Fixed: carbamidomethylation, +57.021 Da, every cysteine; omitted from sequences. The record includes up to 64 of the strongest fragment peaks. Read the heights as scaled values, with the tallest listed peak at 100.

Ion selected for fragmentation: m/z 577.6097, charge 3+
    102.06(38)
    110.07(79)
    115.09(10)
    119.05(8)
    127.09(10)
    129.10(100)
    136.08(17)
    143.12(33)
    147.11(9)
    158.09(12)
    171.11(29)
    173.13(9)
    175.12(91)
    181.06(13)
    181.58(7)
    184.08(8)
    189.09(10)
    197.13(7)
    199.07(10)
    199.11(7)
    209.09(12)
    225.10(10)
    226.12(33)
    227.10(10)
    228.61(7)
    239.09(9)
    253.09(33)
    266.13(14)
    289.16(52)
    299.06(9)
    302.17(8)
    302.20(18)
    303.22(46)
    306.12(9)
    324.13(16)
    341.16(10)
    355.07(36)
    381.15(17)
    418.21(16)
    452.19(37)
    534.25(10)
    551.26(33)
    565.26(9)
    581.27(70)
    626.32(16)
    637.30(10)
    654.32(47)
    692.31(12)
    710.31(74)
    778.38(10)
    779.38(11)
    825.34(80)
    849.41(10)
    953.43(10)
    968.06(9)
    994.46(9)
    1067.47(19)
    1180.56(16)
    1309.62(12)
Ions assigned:
175.12,y1
289.16,y2
418.21,y3
581.27,y4
710.31,y5
825.34,y6
953.43,y7
1067.47,y8
534.25,y8(2+)
1180.56,y9
171.11,b2
551.26,b5
778.38,b7
158.09,y1-NH3
143.12,a2
225.10,internal-DH-CO
253.09,internal-DH
266.13,internal-HQ
324.13,internal-ADH
381.15,internal-DHQ
452.19,internal-ADHQ
102.06,immonium E
110.07,immonium H
136.08,immonium Y
Sequence: VADHQINKDEYENR
Confidence: firm
Close rivals: nothing close
PTMs: none; Elemental formula: C72H111N23O27; Calculated mass: 1729.8020 Da; Matched intensity: 59%; Bonds covered: 10 of 13; Measured neutral mass: 1729.807 Da; Stretches of unproven order: V1-A2, D3-Q5

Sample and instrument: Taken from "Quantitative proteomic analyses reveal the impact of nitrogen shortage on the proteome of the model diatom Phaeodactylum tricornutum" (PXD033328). The sample analysed here came from Phaeodactylum tricornutum. The sample: strain: Pt1 CCMP2561; material: cells; time: 7 days. Proteins were proteolysed with trypsin. Tandem mass spectra were obtained on Q Exactive HF by means of HCD fragmentation.